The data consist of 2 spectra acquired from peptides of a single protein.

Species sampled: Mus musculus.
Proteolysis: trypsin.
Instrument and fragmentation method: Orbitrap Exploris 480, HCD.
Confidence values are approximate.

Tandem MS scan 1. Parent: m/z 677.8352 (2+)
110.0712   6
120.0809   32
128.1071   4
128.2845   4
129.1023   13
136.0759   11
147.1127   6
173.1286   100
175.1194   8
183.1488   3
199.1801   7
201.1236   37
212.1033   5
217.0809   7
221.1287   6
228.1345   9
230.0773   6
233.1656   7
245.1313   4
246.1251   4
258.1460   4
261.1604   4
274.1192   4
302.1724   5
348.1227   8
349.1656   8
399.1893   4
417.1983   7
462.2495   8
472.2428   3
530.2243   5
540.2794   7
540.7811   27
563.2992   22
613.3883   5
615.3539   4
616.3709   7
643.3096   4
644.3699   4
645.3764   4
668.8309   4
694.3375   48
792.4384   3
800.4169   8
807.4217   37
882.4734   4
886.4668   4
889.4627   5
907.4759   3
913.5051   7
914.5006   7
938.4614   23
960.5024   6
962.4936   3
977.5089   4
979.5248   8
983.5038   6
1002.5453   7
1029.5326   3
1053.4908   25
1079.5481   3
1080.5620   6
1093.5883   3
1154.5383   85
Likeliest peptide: TVTDMLMTICAR
Reliability: probable, 90%
Lower-ranked matches: none close
Matched peaks: y1 175.12; y3 349.17; y4 462.25; y5 563.30; y6 694.34; y7 807.42; y8 938.46; y9 1053.49; y10 1154.54; b2 201.12; b3 302.17; b4 417.20; b4-H2O 399.19; b5-H2O 530.22; b6-H2O 643.31; a2 173.13; precursor-H2O(2+) 668.83; int(TD) 217.08; int(ML) 245.13; int(TDM) 348.12

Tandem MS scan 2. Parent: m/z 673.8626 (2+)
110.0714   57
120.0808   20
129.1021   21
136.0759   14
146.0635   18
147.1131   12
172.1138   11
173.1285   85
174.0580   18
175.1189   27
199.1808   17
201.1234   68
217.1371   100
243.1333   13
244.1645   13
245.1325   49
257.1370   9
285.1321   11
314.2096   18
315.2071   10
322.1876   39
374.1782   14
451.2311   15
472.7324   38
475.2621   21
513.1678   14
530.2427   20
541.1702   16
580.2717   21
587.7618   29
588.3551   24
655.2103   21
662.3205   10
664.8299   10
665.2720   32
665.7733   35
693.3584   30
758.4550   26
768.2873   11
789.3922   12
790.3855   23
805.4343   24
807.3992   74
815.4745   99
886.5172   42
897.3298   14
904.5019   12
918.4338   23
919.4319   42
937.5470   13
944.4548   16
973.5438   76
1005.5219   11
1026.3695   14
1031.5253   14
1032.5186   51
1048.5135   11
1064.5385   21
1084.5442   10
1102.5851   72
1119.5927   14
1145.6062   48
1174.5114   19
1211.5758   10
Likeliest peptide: MLESAGGLIQTAR
Reliability: confident, 99%
Lower-ranked matches: none close
Matched peaks: y1 175.12; y4 475.26; y5 588.36; y7 758.46; y8 815.47; y9 886.52; y10 973.54; y11 1102.59; b2 245.13; b3 374.18; b11-NH3 1084.54; a2 217.14

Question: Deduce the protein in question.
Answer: Talin-1 (Tln1, P26039).